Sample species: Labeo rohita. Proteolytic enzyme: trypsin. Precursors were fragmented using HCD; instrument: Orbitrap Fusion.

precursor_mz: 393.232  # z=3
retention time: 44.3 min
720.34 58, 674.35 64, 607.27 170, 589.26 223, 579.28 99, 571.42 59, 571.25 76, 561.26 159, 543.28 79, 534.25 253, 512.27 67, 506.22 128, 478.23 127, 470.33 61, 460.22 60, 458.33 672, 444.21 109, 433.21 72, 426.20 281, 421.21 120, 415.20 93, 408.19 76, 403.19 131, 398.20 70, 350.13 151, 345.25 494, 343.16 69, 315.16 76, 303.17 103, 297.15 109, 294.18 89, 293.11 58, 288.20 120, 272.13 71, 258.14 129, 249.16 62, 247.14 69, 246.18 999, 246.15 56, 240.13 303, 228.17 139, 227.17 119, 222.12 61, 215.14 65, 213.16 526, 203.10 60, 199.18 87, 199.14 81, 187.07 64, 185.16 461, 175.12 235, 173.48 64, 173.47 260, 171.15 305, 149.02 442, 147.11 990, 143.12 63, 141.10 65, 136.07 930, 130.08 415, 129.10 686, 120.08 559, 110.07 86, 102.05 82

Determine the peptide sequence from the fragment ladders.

Converting the precursor at m/z 393.232 (3+) to neutral mass gives 1176.674 Da.

From a start of water plus a proton (19.018), the y ions read from the C-terminal end:
y1 147.11: +128.09 = K
y2 246.18: +99.07 = V
y3 345.25: +99.07 = V
y4 458.33: +113.08 = L/I
y5 571.42: +113.09 = L/I
Final y -> MH+: 606.26 = an unassigned stretch

For the b series, read from the N-terminus and start from a proton (1.007):
b2 258.14: +257.13 = perhaps A + W, or E + K, or R + T (order unknown)
b3 315.16: +57.02 = G
b4 444.21: +129.05 = E
b5 607.27: +163.06 = Y

Sequence with mass gaps: <gap 257.13>GEYLLVVK. Each L may be isoleucine.

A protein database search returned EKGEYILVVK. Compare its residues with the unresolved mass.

EK accounts for the 257.13 gap (calc. 257.138).
Its calculated mass is 1176.675 Da, and the precursor gives 1176.674.

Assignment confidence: 99%
Assigned peaks: y_2 (246.18), y_1 (147.11), immonium Y (136.07), y_1-H2O (129.10), y_4 (458.33), int. LV (213.16), y_3 (345.25), int. LV-CO (185.16), y_1-NH3 (130.08), int. VV-CO (171.15), b_2-H2O (240.13), b_4-H2O (426.20), b_5-H2O (589.26), b_5 (607.27), int. GEY (350.13), y_2-H2O (228.17), b_2 (258.14), int. KGEY (478.23), int. IL (227.17), b_4 (444.21), b_3-H2O (297.15), a_5 (579.28), int. IL-CO (199.18), a_1 (102.05), int. VV (199.14), b_3 (315.16), int. GE (187.07), y_5 (571.42), int. EY (293.11)